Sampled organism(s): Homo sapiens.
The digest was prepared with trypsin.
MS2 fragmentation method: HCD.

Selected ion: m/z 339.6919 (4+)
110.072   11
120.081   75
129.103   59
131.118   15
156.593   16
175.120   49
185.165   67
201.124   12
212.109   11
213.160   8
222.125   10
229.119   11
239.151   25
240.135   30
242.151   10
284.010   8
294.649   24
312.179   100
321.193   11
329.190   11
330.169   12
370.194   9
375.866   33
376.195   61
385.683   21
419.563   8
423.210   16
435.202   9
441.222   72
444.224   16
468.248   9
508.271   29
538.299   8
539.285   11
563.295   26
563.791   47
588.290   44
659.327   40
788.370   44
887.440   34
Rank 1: VIQKVEAFEHR, very strong
Modifications: none | Elemental formula: C61H98N18O17 | Calculated monoisotopic mass: 1354.7357 Da | Error: +2.0 ppm | Matched intensity: 72% | Backbone bonds with an ion: 10 of 10 | Protein: Exosome RNA helicase MTR4 (MTREX, P42285) | Residues: 793-803 | Taxon: Homo sapiens
Ions assigned:
110.072   11 [imm H]
120.081   75 [imm F]
129.103   59 [unknown]
131.118   15 [unknown]
156.593   16 [y2++]
175.120   49 [y1]
185.165   67 [a2]
201.124   12 [int(VE-CO)]
212.109   11 [y3-H2O++]
213.160   8 [b2]
222.125   10 [unknown]
229.119   11 [int(VE)]
239.151   25 [unknown]
240.135   30 [unknown]
242.151   10 [int(IQ)]
284.010   8 [unknown]
294.649   24 [y4++]
312.179   100 [y2]
321.193   11 [unknown]
329.190   11 [unknown]
330.169   12 [y5++]
370.194   9 [unknown]
375.866   33 [unknown]
376.195   61 [unknown]
385.683   21 [y6-H2O++]
419.563   8 [y10+++]
423.210   16 [y3-H2O]
435.202   9 [unknown]
441.222   72 [y3]
444.224   16 [y7++]
468.248   9 [unknown]
508.271   29 [y8++]
538.299   8 [unknown]
539.285   11 [unknown]
563.295   26 [y9-H2O++]
563.791   47 [y9-NH3++]
588.290   44 [y4]
659.327   40 [y5]
788.370   44 [y6]
887.440   34 [y7]